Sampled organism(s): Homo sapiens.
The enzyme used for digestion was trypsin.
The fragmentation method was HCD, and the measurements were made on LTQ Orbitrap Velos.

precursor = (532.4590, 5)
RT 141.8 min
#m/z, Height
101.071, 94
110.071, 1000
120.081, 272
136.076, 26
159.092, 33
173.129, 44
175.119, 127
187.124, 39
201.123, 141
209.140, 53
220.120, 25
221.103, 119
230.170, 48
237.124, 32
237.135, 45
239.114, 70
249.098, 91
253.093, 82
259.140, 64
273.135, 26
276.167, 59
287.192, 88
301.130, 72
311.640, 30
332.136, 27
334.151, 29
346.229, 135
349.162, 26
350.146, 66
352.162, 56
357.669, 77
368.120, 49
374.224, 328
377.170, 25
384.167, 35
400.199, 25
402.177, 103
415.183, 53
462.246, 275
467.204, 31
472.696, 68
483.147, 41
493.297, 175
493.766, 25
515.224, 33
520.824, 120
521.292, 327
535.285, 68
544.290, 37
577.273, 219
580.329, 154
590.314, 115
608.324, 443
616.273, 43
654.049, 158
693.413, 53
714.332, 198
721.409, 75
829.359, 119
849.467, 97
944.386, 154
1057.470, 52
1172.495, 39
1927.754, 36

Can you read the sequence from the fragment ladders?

The neutral mass is 2657.259 Da for the 5+ precursor at m/z 532.4590.

y series, read from the C-terminus, beginning at water plus a proton (19.018):
y1 175.119: +156.101 = R
y2 276.167: +101.048 = T
y3 462.246: +186.079 = W
y4 577.273: +115.027 = D
y5 714.332: +137.059 = H
y6 829.359: +115.027 = D
y7 944.386: +115.027 = maybe D
y8 1057.470: +113.084 = L/I
y9 1172.495: +115.025 = D
From the last y ion up to MH+: 1485.77 = a gap (residues unknown)

From a start of one proton (1.007), the b ions read from the N-terminal end:
b1 287.192: +286.185 = G with the terminal +229.16
b2 374.224: +87.032 = S
b3 521.292: +147.068 = F
b4 608.324: +87.032 = S
b5 721.409: +113.085 = L/I
b6 849.467: +128.058 = Q

Given the precursor mass, the b ion at 849.467 and the y ion at 1172.495 break bonds that are 637.31 apart: a gap (residues unknown)

These steps get as far as (tmt)-GSFSLQ[gap 637.31]DL[gap 115.027]DHDWTR, leaving the gaps open. Each L may be isoleucine.

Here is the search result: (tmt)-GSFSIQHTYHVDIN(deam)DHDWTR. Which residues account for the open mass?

637.31: HTYHV, 637.297 by calculation
115.027: N(deam), 115.027 by calculation
The whole peptide comes to 2657.246 Da, against 2657.259 measured.

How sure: 99%
Peaks accounted for: 175.119 y1; 276.167 y2; 462.246 y3; 577.273 y4; 714.332 y5; 357.669 y5++; 829.359 y6; 415.183 y6++; 944.386 y7; 472.696 y7++; 1057.470 y8; 1172.495 y9; 287.192 b1; 374.224 b2; 521.292 b3; 608.324 b4; 721.409 b5; 849.467 b6; 493.766 b7++; 544.290 b8++; 259.140 y2-NH3; 590.314 b4-H2O; 535.285 b8-H2O++; 346.229 a2; 493.297 a3; 580.329 a4; 693.413 a5; 173.129 int SI-CO; 201.123 int SI; 209.140 int HV-CO; 221.103 int HT-H2O; 237.135 int HV; 239.114 int HT; 253.093 int DH; 273.135 int YH-CO; 301.130 int YH; 352.162 int HVD; 368.120 int N(deam)DH; 384.167 int HTY-H2O; 400.199 int YHV; 402.177 int HTY; 483.147 int N(deam)DHD; 515.224 int YHVD; 101.071 imm Q; 110.071 imm H; 120.081 imm F; 136.076 imm Y; 159.092 imm W; 230.170 cleaved tag